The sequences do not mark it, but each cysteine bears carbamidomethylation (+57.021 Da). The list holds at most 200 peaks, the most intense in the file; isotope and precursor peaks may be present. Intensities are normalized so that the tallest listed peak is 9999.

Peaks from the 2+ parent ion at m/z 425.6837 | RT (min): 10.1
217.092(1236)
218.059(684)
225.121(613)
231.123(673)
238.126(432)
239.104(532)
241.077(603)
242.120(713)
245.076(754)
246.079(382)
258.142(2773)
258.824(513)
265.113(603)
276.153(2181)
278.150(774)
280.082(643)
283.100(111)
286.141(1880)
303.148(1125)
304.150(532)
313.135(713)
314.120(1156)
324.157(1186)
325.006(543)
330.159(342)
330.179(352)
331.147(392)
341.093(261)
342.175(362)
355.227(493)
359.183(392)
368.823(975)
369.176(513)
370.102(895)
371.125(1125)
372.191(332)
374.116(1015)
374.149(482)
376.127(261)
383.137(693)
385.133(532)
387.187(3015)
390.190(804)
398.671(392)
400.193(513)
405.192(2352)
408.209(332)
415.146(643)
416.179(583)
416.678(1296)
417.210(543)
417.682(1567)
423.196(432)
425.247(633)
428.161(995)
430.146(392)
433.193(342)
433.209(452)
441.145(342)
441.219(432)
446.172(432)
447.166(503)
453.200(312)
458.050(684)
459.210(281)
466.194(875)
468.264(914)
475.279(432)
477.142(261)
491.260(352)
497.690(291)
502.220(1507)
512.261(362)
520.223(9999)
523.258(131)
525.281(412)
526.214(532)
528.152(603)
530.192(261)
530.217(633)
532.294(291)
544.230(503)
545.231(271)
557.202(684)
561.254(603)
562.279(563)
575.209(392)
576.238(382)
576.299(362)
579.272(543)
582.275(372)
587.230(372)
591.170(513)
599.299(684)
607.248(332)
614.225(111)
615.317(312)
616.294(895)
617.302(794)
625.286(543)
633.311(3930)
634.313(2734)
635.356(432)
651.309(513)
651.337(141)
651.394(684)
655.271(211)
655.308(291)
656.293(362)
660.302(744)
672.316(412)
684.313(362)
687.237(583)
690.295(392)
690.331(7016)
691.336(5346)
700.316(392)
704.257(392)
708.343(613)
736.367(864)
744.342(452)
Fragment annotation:
y4 520.223
y6 690.331
y6 iso1 691.336
y5 633.311
y3-H2O 387.187
y2-H2O 258.142
y5 iso1 634.313
y3 405.192
y2 276.153
int(GID) 286.141
y4-H2O 502.220
prec-H2O++ 416.678
a3 303.148
b4-H2O 428.161
y5-NH3 616.294
int(DE) 245.076
b3-H2O 313.135
b2 218.059
b5-H2O 557.202
a3 iso1 304.150
b4 446.172
y6-H2O 672.316
b3 331.147
b5 575.209
b6 704.257
Best candidate: CGIDEEK
Confidence in the match: high, 99%
Elemental formula: C33H55N9O15S
Theoretical neutral mass: 849.3538 Da
Mass error: -1.2 ppm
Matched intensity: 51%
Backbone bonds with an ion: 6 of 6
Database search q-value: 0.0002
Protein: Beta-ketoacyl-[acyl-carrier-protein] synthase III (fabH, Q9A8I4)
Protein positions: 263-269
Species: Caulobacter vibrioides
Neutral mass: 849.353 Da
Residues whose order the peaks leave open: none

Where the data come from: The specimen is from Caulobacter vibrioides NA1000. Sample conditions: strain: NA1000; medium: PYE. The proteins had been digested by trypsin. For these measurements the instrument was timsTOF Pro.